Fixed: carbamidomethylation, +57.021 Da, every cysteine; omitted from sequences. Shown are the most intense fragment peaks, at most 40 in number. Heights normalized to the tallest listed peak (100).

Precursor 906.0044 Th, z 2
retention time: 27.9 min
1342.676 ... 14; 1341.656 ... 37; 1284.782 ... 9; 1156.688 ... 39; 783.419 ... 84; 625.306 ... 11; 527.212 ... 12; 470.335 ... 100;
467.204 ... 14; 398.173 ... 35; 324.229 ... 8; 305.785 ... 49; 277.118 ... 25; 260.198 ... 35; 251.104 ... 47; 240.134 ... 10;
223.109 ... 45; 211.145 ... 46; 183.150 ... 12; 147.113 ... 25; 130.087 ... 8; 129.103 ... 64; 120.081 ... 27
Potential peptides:
  SYFEKSKEQLTPLIK, firm
Molecular formula: C84H135N19O25 | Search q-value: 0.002 | Protein match: Apolipoprotein A-II (APOA2, P02652) | Protein positions: 63-77 | Observed mass: 1809.994 Da | Residues the ladder does not order: S1-Y2, S6-T11, P12-L13
Ion assignments: Imm-F at 120.081, y1-H2O at 129.103, y1-NH3 at 130.087, y1 at 147.113, int(PL-CO) at 183.150, int(PL) at 211.145, a2 at 223.109, b2 at 251.104, y2 at 260.198, int(FE) at 277.118, int(PLI) at 324.229, b3 at 398.173, y4 at 470.335, b4 at 527.212, y10 at 1156.688, y11 at 1284.782, b11 at 1341.656

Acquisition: Source species: Homo sapiens. Sample conditions: material: HDL from plasma; clinical group: hemodialysis, non-diabetic. Proteolysis: trypsin. Spectra from Q Exactive.